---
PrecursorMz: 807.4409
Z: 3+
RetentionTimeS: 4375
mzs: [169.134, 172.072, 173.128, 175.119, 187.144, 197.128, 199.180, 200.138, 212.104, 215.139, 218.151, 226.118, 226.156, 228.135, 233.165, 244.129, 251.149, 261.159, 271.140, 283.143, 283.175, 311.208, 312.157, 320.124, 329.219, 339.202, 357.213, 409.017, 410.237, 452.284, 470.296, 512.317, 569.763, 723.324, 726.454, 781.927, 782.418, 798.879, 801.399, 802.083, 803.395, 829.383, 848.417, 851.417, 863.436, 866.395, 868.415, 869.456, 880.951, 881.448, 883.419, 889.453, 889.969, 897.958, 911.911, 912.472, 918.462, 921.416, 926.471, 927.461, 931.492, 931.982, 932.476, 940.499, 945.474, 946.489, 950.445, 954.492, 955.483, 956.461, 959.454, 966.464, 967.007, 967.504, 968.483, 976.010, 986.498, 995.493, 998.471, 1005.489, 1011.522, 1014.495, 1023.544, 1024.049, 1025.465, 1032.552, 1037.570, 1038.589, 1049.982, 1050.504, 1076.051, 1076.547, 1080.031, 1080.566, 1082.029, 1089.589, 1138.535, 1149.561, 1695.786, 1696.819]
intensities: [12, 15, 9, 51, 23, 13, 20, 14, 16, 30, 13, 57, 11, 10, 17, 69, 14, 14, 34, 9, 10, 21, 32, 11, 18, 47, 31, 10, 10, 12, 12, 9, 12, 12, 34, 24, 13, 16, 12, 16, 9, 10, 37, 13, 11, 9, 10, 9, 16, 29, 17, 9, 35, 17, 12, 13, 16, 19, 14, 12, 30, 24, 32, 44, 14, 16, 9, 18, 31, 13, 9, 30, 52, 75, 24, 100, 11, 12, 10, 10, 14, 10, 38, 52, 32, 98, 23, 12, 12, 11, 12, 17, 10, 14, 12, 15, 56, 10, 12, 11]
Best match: AATIIATSEGSLWGLDRVTFRR 0.90
Modified residues: none; Elemental formula: C107H174N32O32; Calculated mass: 2419.2972 Da; Mass error: +1.5 ppm; Bonds covered: 7 of 21; Precursor neutral mass: 2419.301 Da; Order taken from the database: A1-T3, S8-E9, G10-R21
Ions assigned: y1 175.119, TI-CO internal 187.144, TI-H2O internal 197.128, TI internal 215.139, b3-H2O 226.118, b3 244.129, a4 329.219, b4-H2O 339.202, b4 357.213, b5-H2O 452.284, b5 470.296, y13²⁺ 781.927, b17-NH3²⁺ 863.436, y15-NH3²⁺ 881.448, y15²⁺ 889.969, y16-H2O²⁺ 931.492, y16-NH3²⁺ 931.982, y16-NH3²⁺ 13C 932.476, y16²⁺ 940.499, y17-H2O²⁺ 967.007, y17-NH3²⁺ 967.504, y17²⁺ 976.010, y18-H2O²⁺ 1023.544, y18-H2O²⁺ 13C 1024.049, y18²⁺ 1032.552

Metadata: This one is from Mus musculus. Sample details: strain: NRAS-mutated mouse melanoma cells; material: cultured melanoma cells; medium: HAM F-12 with 10% fetal bovine serum; extract: anti-ARAF immunoprecipitation, on-bead tryptic digest. Digested with trypsin. Instrument: Q Exactive HF-X, HCD.